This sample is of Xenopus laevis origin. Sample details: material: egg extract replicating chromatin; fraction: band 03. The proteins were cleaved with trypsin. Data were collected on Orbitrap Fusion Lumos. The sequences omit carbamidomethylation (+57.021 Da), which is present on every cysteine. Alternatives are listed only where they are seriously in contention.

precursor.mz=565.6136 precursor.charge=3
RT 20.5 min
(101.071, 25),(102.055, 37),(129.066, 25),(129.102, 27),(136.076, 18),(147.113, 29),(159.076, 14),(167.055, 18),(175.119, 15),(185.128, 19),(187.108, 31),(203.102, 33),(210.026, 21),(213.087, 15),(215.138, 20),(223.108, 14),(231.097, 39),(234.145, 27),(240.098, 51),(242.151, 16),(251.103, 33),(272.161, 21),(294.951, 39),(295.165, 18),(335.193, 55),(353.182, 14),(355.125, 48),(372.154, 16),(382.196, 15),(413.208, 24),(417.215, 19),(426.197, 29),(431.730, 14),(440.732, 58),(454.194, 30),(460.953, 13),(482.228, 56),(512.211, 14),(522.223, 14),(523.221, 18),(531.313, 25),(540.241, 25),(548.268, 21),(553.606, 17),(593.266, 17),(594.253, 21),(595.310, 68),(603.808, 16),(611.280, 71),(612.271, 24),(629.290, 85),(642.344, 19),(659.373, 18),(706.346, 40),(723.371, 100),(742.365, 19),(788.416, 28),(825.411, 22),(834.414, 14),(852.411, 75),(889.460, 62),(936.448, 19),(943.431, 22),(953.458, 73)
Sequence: QQDVSALTEQLM(ox)TSK
Conf.: 99%
Chemical formula: C69H119N19O28S
Calculated mass: 1693.8193 Da
Mass error: -0.2 ppm
Explained intensity: 69%
Backbone bonds with an ion: 10 of 14
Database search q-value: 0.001
Protein: Replication timing regulatory factor 1 S homeolog (rif1.S, I6N3H5)
Position in protein: 220-234
Fragment matches:
(101.071, 25) = a(1),(102.055, 37) = immonium E,(129.066, 25) = ?,(129.102, 27) = y(1)-H2O,(136.076, 18) = ?,(147.113, 29) = y(1),(159.076, 14) = internal-SA,(167.055, 18) = ?,(175.119, 15) = ?,(185.128, 19) = internal-AL,(187.108, 31) = internal-VS,(203.102, 33) = internal-TE-CO,(210.026, 21) = ?,(213.087, 15) = internal-TE-H2O,(215.138, 20) = internal-LT,(223.108, 14) = ?,(231.097, 39) = internal-TE,(234.145, 27) = y(2),(240.098, 51) = b(2)-NH3,(242.151, 16) = internal-QL,(251.103, 33) = ?,(272.161, 21) = internal-SAL,(294.951, 39) = ?,(295.165, 18) = ?,(335.193, 55) = y(3),(353.182, 14) = y(6)-H2O^2,(355.125, 48) = b(3)-NH3,(372.154, 16) = b(3),(382.196, 15) = ?,(413.208, 24) = ?,(417.215, 19) = ?,(426.197, 29) = ?,(431.730, 14) = ?,(440.732, 58) = ?,(454.194, 30) = b(4)-NH3,(460.953, 13) = ?,(482.228, 56) = y(4),(512.211, 14) = ?,(522.223, 14) = ?,(523.221, 18) = ?,(531.313, 25) = y(5)-CH4SO,(540.241, 25) = b(5)-H2O,(548.268, 21) = ?,(553.606, 17) = ?,(593.266, 17) = ?,(594.253, 21) = ?,(595.310, 68) = y(5),(603.808, 16) = y(11)-H2O^2,(611.280, 71) = b(6)-H2O,(612.271, 24) = ?,(629.290, 85) = b(6),(642.344, 19) = ?,(659.373, 18) = y(6)-CH4SO,(706.346, 40) = y(6)-NH3,(723.371, 100) = y(6),(742.365, 19) = b(7),(788.416, 28) = y(7)-CH4SO,(825.411, 22) = b(8)-H2O,(834.414, 14) = ?,(852.411, 75) = y(7),(889.460, 62) = y(8)-CH4SO,(936.448, 19) = ?,(943.431, 22) = ?,(953.458, 73) = y(8)